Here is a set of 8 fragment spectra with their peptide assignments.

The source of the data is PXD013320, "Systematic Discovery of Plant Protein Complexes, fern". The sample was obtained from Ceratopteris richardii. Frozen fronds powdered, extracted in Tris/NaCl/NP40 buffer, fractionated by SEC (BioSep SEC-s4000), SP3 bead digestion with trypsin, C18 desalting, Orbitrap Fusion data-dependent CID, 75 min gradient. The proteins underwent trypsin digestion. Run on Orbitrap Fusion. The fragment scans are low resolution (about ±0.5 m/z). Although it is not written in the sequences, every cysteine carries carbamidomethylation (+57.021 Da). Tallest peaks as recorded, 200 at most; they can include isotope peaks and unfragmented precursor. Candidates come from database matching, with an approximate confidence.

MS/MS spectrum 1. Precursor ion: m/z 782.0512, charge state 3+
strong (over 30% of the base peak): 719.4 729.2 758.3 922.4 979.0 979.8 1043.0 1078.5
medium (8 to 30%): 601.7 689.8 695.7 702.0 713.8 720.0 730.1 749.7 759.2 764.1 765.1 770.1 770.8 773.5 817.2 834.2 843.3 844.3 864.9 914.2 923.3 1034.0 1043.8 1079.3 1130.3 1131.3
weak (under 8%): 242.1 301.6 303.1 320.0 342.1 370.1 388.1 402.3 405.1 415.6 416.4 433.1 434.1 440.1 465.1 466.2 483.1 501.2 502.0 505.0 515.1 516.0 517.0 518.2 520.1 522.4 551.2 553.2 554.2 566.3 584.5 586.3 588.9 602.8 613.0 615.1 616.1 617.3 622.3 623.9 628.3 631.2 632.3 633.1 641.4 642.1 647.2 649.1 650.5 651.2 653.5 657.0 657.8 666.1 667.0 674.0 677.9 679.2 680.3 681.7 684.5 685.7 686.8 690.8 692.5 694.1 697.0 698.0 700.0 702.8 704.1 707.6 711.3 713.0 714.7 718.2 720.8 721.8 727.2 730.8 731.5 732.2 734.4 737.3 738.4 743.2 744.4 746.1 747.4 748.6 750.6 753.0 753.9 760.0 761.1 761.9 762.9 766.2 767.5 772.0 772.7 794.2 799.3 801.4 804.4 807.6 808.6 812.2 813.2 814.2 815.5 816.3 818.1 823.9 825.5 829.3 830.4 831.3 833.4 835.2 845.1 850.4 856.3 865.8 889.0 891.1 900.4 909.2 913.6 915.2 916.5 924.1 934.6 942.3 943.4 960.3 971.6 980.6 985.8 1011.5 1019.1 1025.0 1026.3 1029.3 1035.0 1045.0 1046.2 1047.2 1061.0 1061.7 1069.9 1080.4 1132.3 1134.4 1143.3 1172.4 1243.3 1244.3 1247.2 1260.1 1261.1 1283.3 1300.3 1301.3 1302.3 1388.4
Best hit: STAQLDNVLAETGSQEGKPENR [0.99]
Theoretical neutral mass: 2343.1302 Da
Peak identities: b4-H2O (370.1), b4 (388.1), b5 (501.2), y4 (515.1), y4 13C (516.0), y11²⁺ (601.7), y19³⁺ (695.7), y13²⁺ (702.0), y20³⁺ (719.4), b15-H2O²⁺ or y14-H2O²⁺ (749.7), b15²⁺ or y14²⁺ (758.3), y16²⁺ (864.9), y17²⁺ (922.4), y18²⁺ (979.0), y19-H2O²⁺ (1034.0), y19²⁺ (1043.0), y20²⁺ (1078.5)

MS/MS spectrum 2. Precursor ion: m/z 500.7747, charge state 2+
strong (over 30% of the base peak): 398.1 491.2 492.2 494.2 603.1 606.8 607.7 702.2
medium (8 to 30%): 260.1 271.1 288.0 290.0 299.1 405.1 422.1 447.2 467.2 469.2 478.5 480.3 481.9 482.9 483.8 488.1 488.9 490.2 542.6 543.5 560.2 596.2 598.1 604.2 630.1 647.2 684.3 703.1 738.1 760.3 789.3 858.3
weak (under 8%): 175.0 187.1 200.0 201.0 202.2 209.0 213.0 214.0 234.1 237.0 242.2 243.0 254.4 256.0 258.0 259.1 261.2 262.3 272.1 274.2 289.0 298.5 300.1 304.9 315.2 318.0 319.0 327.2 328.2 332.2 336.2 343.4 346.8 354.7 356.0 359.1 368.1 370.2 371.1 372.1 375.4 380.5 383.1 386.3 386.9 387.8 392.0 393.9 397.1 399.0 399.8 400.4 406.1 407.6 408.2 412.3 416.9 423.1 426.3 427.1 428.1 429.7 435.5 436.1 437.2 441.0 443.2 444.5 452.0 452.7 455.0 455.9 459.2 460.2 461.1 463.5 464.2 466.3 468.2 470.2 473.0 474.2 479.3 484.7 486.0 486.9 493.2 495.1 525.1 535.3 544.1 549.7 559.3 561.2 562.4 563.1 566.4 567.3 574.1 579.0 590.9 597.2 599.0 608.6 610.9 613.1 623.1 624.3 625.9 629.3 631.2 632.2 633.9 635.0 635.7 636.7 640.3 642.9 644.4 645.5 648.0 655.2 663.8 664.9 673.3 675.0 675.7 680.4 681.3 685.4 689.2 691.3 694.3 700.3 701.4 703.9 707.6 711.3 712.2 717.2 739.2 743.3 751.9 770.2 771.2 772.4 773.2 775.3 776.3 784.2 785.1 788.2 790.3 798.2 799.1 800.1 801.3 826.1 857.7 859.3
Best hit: AAGVVVVDDR [0.99]
Theoretical neutral mass: 999.5349 Da
Peak identities: y1 (175.0), b3 (200.0), a4 (271.1), y2 (290.0), b4 (299.1), b5 (398.1), b5 13C (399.0), y3 (405.1), y3 13C (406.1), a6 (469.2), b7 (596.2), b7 13C (597.2), y5 (603.1), y5 13C (604.2), y6 (702.2), y6 13C (703.1), b8 (711.3), b8 13C (712.2), y8 (858.3), y8 13C (859.3)

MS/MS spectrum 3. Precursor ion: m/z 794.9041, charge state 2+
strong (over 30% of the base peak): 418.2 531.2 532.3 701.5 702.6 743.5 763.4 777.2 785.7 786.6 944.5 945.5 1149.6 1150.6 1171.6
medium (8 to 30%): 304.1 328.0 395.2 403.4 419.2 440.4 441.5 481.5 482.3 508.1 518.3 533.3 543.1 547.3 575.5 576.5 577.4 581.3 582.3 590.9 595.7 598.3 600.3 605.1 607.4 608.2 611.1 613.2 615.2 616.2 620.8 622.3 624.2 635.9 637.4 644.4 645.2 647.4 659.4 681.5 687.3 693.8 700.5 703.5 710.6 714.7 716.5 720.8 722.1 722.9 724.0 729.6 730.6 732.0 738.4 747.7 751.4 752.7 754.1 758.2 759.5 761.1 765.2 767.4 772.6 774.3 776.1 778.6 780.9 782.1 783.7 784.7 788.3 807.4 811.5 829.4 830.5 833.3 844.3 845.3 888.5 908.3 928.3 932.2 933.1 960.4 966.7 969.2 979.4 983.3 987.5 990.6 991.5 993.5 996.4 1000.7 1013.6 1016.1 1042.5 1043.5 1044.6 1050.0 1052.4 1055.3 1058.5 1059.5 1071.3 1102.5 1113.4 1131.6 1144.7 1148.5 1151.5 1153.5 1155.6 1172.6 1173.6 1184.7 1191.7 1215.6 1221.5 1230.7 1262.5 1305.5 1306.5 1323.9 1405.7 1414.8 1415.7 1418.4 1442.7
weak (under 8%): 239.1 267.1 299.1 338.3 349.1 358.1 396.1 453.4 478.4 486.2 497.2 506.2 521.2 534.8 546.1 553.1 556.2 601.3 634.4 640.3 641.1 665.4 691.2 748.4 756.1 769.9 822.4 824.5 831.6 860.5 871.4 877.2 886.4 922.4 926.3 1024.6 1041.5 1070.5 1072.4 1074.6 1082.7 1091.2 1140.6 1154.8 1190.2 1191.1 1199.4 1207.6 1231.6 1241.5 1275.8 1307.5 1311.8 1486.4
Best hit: IAVDM[Oxidation]VNEGLINER [0.99]
Theoretical neutral mass: 1587.7927 Da
Peak identities: y2 (304.1), y3 (418.2), y3 13C (419.2), a5 (518.3), y4 (531.2), y5 (644.4), y6 (701.5), b7 (759.5), precursor-H2O²⁺ (785.7), y7 (830.5), y7 13C (831.6), b8-NH3 (871.4), b8 (888.5), y8 (944.5), b9 (945.5), b10-NH3 (1041.5), y9 (1043.5), b10 (1058.5), b11 (1171.6), y10-NH3 (1173.6)

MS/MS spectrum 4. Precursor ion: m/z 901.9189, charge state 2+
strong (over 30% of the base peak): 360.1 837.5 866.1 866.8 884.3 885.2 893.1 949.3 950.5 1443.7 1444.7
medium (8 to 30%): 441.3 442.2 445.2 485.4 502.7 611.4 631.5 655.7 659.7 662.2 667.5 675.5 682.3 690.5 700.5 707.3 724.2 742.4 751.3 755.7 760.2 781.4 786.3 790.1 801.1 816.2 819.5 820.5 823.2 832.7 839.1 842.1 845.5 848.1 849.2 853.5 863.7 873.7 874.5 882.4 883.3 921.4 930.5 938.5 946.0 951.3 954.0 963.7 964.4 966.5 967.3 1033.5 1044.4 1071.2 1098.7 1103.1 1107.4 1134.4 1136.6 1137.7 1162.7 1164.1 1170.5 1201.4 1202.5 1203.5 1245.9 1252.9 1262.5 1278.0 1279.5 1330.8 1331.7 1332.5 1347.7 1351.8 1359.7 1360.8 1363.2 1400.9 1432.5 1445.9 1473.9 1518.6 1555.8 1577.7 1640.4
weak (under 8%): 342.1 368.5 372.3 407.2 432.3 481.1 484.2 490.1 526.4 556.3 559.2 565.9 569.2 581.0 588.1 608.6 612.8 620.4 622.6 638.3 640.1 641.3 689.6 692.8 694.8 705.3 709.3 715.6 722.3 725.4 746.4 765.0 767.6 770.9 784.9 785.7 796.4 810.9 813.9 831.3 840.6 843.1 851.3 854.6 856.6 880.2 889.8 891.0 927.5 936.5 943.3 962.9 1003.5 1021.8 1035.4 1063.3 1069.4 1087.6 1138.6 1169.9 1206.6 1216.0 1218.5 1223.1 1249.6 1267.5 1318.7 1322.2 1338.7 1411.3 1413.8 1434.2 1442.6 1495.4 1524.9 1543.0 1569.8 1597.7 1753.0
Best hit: FNEFEGELPADLFM[Oxidation]K [0.99]
Theoretical neutral mass: 1801.8233 Da
Peak identities: y3 (441.3), b6-NH3 (707.3), b6 (724.2), y7-H2O or y14-H2O²⁺ (819.5), y7 (837.5), b7 (853.5), precursor-H2O²⁺ (893.1), b8-NH3 (949.3), y8 (950.5), b8 (966.5), b10 (1134.4), y10 (1136.6), y10 13C (1137.7), b11 (1249.6)

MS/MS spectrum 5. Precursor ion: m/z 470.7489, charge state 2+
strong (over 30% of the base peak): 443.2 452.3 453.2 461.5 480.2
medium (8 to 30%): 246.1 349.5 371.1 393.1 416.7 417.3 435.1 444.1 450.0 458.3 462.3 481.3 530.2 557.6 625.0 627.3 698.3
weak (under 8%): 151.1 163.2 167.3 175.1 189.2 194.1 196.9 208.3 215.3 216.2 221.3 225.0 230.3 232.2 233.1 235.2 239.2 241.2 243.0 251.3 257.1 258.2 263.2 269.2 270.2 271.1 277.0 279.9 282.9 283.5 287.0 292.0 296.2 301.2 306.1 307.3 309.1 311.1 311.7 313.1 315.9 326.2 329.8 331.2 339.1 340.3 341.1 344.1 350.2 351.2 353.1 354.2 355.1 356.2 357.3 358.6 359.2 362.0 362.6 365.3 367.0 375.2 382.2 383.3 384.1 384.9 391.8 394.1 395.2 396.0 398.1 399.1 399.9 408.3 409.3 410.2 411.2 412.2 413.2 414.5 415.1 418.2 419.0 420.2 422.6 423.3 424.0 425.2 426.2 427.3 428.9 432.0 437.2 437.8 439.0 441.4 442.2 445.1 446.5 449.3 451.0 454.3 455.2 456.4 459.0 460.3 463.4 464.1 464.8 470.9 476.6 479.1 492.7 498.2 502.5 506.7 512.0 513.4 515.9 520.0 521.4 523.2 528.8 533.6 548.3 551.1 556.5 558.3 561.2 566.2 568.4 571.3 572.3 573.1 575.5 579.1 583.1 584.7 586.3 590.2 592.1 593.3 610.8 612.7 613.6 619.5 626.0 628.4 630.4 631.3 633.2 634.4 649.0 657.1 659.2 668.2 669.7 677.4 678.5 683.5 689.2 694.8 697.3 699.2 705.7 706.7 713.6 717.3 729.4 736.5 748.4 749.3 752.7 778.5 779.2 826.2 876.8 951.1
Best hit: ELAFSFAR [0.99]
Theoretical neutral mass: 939.4814 Da
Peak identities: y1 (175.1), b2 (243.0), y2 (246.1), b3-H2O (296.2), y6²⁺ (349.5), y3 (393.1), y3 13C (394.1), b4-H2O (443.2), b4-H2O 13C (444.1), precursor-H2O²⁺ (461.5), y4 (480.2), y4 13C (481.3), b5-H2O (530.2), y5 (627.3), y5 13C (628.4), b6-H2O (677.4), y6 (698.3), y6 13C (699.2), b7-H2O (748.4), b7-H2O 13C (749.3)

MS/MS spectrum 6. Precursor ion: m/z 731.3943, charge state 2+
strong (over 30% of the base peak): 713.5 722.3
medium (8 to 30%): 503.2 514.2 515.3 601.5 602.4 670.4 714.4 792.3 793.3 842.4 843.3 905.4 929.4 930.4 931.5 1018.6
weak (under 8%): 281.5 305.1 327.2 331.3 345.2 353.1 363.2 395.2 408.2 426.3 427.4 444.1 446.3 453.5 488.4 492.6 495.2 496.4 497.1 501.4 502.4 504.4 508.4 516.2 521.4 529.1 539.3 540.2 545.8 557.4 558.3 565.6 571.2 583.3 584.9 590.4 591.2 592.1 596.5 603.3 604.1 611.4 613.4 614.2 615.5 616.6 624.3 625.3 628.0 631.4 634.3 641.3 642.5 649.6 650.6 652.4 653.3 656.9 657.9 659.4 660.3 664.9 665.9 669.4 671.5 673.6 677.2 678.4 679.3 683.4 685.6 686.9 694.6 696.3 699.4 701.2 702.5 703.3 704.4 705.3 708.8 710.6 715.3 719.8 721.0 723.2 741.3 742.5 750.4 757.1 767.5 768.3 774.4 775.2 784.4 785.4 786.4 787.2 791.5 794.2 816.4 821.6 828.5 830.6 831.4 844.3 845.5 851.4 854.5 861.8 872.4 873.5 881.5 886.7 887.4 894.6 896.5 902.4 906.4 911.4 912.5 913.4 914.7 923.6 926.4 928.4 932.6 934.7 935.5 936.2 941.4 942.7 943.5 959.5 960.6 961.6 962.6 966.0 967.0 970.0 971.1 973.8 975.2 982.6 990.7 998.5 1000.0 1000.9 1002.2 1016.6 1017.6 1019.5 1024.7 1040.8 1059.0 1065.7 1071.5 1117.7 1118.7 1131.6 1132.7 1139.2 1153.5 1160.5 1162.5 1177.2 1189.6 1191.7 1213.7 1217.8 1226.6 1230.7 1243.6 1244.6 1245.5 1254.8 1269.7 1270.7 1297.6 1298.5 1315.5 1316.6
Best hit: GSSIVLLDSSGDIAK [0.99]
Theoretical neutral mass: 1460.7722 Da
Peak identities: b4-H2O (327.2), b5 (444.1), y4 (446.3), y5 (503.2), y5 13C (504.4), b6-H2O (539.3), b6-H2O 13C (540.2), b6 (557.4), b6 13C (558.3), y6 (590.4), y6 13C (591.2), b7-H2O (652.4), b7-H2O 13C (653.3), b7 (670.4), b7 13C (671.5), y7 (677.2), y7 13C (678.4), precursor-H2O²⁺ (722.3), b8 (785.4), b8 13C (786.4), y8 (792.3), y8 13C (793.3), b9 (872.4), b9 13C (873.5), y9 (905.4), y9 13C (906.4), b10-H2O (941.4), b10 (959.5), b11-H2O (998.5), b11 (1016.6), b11 13C (1017.6), y10 (1018.6), y10 13C (1019.5), y11 (1117.7), y11 13C (1118.7), b13-H2O (1226.6), b13 (1244.6), b13 13C (1245.5)

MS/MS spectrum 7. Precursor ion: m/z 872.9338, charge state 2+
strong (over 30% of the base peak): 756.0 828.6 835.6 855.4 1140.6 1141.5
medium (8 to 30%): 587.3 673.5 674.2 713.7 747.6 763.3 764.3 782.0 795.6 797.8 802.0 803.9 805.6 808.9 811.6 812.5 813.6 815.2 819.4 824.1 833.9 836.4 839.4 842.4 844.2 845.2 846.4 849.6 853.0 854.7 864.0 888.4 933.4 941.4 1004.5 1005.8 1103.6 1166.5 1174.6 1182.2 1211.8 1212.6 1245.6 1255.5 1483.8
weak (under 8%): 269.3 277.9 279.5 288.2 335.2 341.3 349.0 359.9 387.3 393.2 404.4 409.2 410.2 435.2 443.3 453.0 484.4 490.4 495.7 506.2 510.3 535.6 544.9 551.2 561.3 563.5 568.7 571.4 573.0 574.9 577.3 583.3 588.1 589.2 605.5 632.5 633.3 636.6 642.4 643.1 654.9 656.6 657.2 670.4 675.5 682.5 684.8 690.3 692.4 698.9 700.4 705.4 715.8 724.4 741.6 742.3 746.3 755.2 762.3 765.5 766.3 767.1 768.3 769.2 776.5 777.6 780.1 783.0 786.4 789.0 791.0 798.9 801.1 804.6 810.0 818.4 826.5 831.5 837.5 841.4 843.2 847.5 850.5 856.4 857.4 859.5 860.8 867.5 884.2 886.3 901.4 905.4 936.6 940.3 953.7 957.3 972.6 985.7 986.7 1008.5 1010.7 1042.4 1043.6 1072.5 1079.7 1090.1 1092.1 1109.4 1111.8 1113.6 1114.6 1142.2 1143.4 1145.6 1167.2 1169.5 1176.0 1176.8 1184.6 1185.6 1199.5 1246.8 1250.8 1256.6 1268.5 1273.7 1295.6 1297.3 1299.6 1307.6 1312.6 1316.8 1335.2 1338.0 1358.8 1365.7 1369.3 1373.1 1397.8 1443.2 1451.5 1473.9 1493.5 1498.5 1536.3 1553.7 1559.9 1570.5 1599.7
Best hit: TGEVIAAVAEGDAADIDK [0.99]
Theoretical neutral mass: 1743.8527 Da
Peak identities: b3 (288.2), b4 (387.3), y4 (490.4), y5 (561.3), b6 (571.4), b7 (642.4), y7 (747.6), y17-H2O²⁺ (813.6), precursor-H2O²⁺ (864.0), y9 (933.4), b10 (941.4), y10 (1004.5), y11 (1103.6), b12 (1113.6), b12 13C (1114.6), b13-H2O (1166.5), y12 (1174.6), b13 (1184.6), y13 (1245.6), b14 (1255.5), b14 13C (1256.6), b16 (1483.8)

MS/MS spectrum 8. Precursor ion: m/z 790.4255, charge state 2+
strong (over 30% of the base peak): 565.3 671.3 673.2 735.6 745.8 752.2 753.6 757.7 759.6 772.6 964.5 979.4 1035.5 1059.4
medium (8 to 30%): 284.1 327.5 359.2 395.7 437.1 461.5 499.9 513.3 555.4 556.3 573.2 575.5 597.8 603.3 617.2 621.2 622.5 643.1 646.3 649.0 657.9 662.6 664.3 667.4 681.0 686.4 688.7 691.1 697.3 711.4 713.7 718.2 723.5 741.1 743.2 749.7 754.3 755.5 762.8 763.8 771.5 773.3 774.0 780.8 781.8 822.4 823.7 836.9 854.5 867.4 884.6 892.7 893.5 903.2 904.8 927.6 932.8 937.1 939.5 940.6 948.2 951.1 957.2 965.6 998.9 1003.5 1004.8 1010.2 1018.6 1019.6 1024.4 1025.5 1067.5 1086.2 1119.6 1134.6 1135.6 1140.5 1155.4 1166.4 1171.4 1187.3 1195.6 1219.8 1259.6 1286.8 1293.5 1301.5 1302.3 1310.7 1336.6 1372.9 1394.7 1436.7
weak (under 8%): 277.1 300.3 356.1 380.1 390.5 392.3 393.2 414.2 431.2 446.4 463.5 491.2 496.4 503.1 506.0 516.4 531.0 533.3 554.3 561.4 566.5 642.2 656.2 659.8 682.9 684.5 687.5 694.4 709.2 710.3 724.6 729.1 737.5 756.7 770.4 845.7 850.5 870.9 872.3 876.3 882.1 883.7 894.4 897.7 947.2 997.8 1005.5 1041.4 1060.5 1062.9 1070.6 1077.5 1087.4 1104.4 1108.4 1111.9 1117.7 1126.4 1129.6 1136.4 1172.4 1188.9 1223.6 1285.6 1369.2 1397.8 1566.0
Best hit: ISSGTVAAASLGQVYR [0.99]
Theoretical neutral mass: 1578.8366 Da
Peak identities: b5 (446.4), y4 (565.3), y6 (735.6), y7 (822.4), y8 (893.5), y8 13C (894.4), y9 (964.5), y9 13C (965.6), y10 (1035.5), y11 (1134.6)